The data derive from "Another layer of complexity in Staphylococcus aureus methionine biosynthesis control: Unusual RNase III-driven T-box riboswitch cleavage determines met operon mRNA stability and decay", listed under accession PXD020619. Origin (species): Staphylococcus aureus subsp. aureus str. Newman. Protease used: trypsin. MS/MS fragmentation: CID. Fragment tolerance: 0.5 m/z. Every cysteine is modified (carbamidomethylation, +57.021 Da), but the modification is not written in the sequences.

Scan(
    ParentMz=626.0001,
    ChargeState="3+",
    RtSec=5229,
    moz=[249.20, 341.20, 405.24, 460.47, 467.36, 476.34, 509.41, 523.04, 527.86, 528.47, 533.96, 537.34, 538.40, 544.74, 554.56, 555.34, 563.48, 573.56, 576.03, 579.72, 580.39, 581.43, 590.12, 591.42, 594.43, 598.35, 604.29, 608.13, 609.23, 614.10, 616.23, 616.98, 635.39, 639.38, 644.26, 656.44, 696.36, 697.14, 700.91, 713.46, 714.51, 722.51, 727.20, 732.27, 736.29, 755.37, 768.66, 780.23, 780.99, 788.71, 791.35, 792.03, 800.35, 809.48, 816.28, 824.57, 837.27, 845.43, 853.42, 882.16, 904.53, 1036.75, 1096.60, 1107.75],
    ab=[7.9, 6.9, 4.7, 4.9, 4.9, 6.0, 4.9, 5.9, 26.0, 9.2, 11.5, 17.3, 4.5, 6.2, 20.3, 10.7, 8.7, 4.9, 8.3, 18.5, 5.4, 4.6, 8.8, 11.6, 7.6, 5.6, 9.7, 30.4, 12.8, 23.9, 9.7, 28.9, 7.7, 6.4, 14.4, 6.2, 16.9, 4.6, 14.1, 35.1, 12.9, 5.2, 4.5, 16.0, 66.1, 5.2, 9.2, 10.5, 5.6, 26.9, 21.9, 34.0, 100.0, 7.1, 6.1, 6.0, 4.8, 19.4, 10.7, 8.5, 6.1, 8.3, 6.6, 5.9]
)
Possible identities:
1. LYQALEPLGDSK[+8.0142]PDWK[+8.0142] | moderate, 80%
2. something else | very low, 20%
Measured neutral mass: 1874.978 Da
Assignments: 800.35 = y14^2, 736.29 = y13^2, 579.72 = y10^2, 644.26 = y11^2, 700.91 = y12^2, 533.96 = y14^3, 768.66 = b14^2, 882.16 = y15^2, 249.20 = a2, 594.43 = b11^2, 341.20 = y2, 476.34 = b4, 405.24 = b3